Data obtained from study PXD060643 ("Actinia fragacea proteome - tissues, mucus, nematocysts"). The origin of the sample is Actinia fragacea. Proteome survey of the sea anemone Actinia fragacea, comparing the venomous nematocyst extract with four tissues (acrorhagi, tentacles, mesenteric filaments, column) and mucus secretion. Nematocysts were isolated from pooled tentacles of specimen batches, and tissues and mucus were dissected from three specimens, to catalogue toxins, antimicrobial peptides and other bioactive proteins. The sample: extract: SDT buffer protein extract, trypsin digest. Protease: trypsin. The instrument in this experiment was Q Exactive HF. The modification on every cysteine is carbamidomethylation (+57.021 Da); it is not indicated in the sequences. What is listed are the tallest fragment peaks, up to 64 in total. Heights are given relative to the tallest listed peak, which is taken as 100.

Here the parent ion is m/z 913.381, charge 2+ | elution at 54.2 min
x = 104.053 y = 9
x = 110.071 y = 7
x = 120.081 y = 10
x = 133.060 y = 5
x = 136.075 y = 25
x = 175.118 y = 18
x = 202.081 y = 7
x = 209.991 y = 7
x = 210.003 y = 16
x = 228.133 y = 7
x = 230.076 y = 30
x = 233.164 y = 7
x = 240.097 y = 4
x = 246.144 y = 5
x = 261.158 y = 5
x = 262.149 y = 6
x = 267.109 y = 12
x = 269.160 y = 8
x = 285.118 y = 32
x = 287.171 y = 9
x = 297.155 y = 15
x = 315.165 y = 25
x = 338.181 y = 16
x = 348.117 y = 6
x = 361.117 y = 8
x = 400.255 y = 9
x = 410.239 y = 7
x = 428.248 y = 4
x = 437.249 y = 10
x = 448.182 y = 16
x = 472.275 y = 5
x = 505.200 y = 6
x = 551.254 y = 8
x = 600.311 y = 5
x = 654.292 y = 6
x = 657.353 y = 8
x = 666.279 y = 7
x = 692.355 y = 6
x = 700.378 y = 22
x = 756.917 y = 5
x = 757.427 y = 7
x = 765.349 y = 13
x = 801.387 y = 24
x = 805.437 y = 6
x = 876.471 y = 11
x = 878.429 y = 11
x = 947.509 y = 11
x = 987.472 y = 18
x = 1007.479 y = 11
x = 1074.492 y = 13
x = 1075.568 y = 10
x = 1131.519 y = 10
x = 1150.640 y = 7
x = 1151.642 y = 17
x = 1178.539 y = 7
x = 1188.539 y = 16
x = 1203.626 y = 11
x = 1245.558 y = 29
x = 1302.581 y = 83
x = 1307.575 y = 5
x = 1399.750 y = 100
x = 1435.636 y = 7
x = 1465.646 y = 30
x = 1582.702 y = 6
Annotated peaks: 175.118 (y1 +R), 338.181 (y2 +Y), 437.249 (y3 +V), 600.311 (y4 +Y), 801.387 (y6 +SN), 987.472 (y7 +W), 1074.492 (y8 +S), 1131.519 (y9 +G), 1188.539 (y10 +G), 1245.558 (y11 +G), 1302.581 (y12 +G), 1465.646 (y13 +Y), 230.076 (b3 +GDG), 361.117 (b4 +M), 202.081 (a3), 104.053 (imm. M), 136.075 (imm. Y)
First choice: GDGMYGGGGSWSNYVYR (99%)
PTMs: none
Formula: C80H108N22O26S
Intensity explained: 40%
Cleavages seen: 13 of 16
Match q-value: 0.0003
Protein: Hemicentin-1-like (LOC116297261, A0A6P8I0R0)
Residues: 101-117
Neutral mass: 1824.747 Da
Stretches of unproven order: G1-G3, S12-N13